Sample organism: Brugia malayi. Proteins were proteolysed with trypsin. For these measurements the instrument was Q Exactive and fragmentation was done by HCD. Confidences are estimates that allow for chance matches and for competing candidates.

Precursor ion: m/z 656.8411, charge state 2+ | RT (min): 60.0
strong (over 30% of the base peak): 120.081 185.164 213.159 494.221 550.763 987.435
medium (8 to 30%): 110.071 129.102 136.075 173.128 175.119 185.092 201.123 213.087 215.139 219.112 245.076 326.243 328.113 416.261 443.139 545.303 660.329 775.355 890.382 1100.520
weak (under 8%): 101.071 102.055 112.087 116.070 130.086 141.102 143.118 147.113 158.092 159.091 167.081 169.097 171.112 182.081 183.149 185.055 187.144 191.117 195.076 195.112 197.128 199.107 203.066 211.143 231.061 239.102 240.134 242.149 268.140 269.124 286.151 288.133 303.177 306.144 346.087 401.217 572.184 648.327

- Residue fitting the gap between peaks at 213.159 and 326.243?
  Gap of 113.084 observed, consistent with residue mass 113.084 for leucine or isoleucine (L/I).

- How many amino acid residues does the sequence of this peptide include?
  The peptide is 11 residues long.

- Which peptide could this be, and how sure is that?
  IVLPDDDEIQR
Estimated confidence: almost certain
Competing matches: n/a

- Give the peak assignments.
  101.071	Imm-Q
102.055	Imm-E
112.087	Imm-R-NH3
158.092	y1-NH3
175.119	y1
183.149	internal-LP-CO
185.092	internal-PD-CO
185.164	a2
203.066	internal-DD-CO
211.143	internal-LP
213.087	internal-PD
213.159	b2
231.061	internal-DD
242.149	internal-IQ
245.076	internal-DE
286.151	y2-NH3
303.177	y2
326.243	b3
328.113	internal-PDD
346.087	internal-DDD
416.261	y3
443.139	internal-PDDD
494.221	y8^2+
545.303	y4
550.763	y9^2+
572.184	internal-PDDDE
648.327	prec-NH3^2+
660.329	y5
775.355	y6
890.382	y7
987.435	y8
1100.520	y9

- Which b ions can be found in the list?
  b2 and b3.

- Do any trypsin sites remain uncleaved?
  No.

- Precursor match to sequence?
  m/z (calc) = 656.8408; error = +0.5 ppm.